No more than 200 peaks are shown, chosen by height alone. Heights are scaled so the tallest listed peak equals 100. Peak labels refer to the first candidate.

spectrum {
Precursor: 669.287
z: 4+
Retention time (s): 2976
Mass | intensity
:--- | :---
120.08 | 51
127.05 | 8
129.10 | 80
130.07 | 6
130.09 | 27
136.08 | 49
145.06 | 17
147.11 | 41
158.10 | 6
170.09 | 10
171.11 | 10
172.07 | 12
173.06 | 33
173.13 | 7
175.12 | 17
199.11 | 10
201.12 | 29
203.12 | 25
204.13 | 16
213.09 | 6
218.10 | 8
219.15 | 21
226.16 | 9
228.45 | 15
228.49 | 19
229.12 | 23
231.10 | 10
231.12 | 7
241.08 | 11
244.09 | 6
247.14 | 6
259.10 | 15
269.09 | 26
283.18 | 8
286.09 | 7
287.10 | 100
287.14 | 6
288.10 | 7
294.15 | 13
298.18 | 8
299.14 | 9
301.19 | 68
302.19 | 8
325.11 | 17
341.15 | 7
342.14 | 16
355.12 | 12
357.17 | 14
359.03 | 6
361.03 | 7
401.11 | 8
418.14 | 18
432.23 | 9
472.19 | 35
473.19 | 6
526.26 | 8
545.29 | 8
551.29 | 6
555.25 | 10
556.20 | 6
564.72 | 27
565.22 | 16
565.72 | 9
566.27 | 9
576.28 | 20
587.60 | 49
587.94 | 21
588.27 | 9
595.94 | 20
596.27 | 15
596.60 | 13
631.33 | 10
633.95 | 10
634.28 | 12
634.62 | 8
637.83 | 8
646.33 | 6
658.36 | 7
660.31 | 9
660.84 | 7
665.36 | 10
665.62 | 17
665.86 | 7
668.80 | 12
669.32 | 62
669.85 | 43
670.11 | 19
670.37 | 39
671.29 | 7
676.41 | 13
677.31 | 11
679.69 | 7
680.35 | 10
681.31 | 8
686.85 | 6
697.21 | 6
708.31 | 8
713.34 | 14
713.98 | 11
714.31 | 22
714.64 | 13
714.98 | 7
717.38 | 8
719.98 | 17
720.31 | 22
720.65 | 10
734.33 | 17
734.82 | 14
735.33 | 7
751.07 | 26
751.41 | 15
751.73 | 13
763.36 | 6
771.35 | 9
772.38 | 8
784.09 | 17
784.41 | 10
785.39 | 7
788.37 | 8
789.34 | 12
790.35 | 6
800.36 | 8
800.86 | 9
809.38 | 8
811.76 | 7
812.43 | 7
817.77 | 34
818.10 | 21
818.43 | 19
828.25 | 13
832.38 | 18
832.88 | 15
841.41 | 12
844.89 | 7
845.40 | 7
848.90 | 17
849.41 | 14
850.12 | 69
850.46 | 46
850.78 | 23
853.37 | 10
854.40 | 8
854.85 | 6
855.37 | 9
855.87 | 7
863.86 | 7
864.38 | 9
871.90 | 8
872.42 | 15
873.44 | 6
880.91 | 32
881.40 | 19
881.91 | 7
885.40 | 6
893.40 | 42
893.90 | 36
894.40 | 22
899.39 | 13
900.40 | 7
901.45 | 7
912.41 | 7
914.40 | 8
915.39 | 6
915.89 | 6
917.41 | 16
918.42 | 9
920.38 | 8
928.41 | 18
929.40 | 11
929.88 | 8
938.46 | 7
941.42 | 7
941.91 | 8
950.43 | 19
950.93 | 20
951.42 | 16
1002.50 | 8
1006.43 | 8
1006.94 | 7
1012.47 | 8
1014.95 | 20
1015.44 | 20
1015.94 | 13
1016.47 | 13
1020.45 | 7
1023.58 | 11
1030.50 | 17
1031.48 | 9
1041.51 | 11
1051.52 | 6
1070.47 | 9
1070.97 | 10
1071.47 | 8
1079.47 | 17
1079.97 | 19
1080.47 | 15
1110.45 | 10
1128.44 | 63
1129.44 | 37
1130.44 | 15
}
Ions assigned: 147.11 is y1 +K | 204.13 is y2 +G | 301.19 is y3 +P | 1128.44 is y11 | 564.72 is y11++ | 844.89 is y15++ | 893.40 is y16++ +P | 595.94 is y16+++ | 950.43 is y17++ +N | 633.95 is y17+++ | 1014.95 is y18++ +E | 173.06 is b2 +DG | 287.10 is b3 +N | 418.14 is b4 +M | 129.10 is y1-H2O | 130.09 is y1-NH3 | 283.18 is y3-H2O | 864.38 is y9-CH4SO | 918.42 is y17-CH4SO++ | 941.42 is y17-H2O++ | 1006.43 is y18-NH3++ | 1070.47 is y19-H2O++ | 269.09 is b3-H2O | 401.11 is b4-NH3 | 708.31 is b12-H2O++ | 145.06 is a2 | 545.29 is int(PYRQ) | 658.36 is int(PYRQL) | 136.08 is Y immonium | 288.10 is b3 isotope | 302.19 is y3 isotope | 565.22 is y11++ isotope | 565.72 is y11++ 2nd isotope | 596.27 is y16+++ isotope | 596.60 is y16+++ 2nd isotope | 893.90 is y16++ isotope | 894.40 is y16++ 2nd isotope | 941.91 is y17-H2O++ isotope | 950.93 is y17++ isotope | 1006.94 is y18-NH3++ isotope | 1070.97 is y19-H2O++ isotope | 1071.47 is y19-H2O++ 2nd isotope | 1129.44 is y11 isotope | 1130.44 is y11 2nd isotope
Candidates, best first:
1. DGNMVEENPYRQLPCNCHGS(-18.01)M(+15.99)PGK: 35%
2. something else: 65%

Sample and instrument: The sample material stems from Homo sapiens. Sample conditions: strain: HEK-293T; material: nuclear extract; extract: mNeonGreen-Trap immunoprecipitation. Peptides were generated by digestion with trypsin. Acquired on Orbitrap Exploris 480 with HCD.